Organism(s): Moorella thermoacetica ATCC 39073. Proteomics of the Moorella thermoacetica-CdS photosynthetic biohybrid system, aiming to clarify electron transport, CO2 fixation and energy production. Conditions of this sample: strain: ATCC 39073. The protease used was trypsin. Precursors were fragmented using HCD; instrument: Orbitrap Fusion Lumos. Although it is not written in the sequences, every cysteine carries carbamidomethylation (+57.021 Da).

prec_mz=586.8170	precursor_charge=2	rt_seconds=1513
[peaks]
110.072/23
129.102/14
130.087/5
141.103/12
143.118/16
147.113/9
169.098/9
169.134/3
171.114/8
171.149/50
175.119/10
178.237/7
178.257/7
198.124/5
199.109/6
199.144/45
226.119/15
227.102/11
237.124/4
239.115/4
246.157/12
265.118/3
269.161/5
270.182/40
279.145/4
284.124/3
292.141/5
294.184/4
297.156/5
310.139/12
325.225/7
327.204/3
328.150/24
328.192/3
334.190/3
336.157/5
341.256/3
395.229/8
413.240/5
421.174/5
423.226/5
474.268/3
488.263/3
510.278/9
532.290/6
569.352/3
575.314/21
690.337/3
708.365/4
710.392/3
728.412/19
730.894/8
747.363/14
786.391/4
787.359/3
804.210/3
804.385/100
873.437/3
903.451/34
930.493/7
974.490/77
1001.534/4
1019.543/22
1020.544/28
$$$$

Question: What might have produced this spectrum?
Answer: VVAVGGDTVEAR
Match confidence: 99%

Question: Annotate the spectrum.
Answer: 804.39 is y8, 974.49 is y10, 171.15 is a2, 199.14 is b2, 270.18 is b3, 903.45 is y9, 575.31 is y5, 143.12 is internal-VA-CO, 747.36 is y7, 246.16 is y2, 175.12 is y1, 171.11 is internal-VA, 690.34 is y6, 327.20 is internal-VAVG, 474.27 is y4, 787.36 is y8-NH3
Looks chimeric with: APQPETIPGHPVHTFK/3 at m/z 585.98, with 147.11 is y1, 169.10 is b2, 294.18 is y2, 297.16 is b3, 395.23 is y3, 532.29 is y4, 728.41 is y6, 1019.54 is y9